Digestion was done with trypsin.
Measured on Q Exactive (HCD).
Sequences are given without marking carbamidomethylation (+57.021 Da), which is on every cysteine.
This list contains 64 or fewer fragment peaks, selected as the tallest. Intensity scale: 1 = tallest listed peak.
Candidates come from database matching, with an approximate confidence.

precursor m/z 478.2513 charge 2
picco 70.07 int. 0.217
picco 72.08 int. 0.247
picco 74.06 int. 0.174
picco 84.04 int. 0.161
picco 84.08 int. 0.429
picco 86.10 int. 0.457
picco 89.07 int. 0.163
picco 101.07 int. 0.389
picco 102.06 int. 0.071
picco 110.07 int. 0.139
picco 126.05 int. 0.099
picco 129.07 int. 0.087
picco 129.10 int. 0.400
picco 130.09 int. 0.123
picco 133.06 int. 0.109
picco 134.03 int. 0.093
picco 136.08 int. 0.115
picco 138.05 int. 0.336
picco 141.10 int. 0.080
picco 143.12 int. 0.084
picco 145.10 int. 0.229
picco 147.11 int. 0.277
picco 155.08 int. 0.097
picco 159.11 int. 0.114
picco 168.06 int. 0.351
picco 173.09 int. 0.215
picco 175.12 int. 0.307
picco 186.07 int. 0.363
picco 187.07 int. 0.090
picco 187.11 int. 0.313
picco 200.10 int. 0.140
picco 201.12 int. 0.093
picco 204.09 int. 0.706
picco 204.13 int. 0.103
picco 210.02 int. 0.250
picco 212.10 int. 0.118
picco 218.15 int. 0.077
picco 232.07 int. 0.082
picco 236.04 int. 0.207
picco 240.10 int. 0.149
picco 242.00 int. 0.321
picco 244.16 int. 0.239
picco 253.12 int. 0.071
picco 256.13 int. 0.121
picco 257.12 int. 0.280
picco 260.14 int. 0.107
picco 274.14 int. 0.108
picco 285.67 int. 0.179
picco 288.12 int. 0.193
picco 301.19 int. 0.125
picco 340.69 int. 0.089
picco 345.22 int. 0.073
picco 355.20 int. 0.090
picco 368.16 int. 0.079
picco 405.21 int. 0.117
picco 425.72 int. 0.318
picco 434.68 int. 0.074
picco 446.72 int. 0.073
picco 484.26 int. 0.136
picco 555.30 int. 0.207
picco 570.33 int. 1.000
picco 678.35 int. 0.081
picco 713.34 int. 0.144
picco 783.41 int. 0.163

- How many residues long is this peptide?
  9 residues in total.

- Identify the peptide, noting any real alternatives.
  TADLAAHTR (0.99)

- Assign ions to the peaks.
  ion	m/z
a1	74.06
immonium L/I	86.10
immonium H	110.07
a2	145.10
b2-18	155.08
b2	173.09
y1	175.12
b3	288.12
y4	484.26
y5	555.30
y7	783.41

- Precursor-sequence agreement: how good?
  Against the calculated m/z of 478.2514, the error is -0.3 ppm.

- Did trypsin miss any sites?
  The peptide contains none.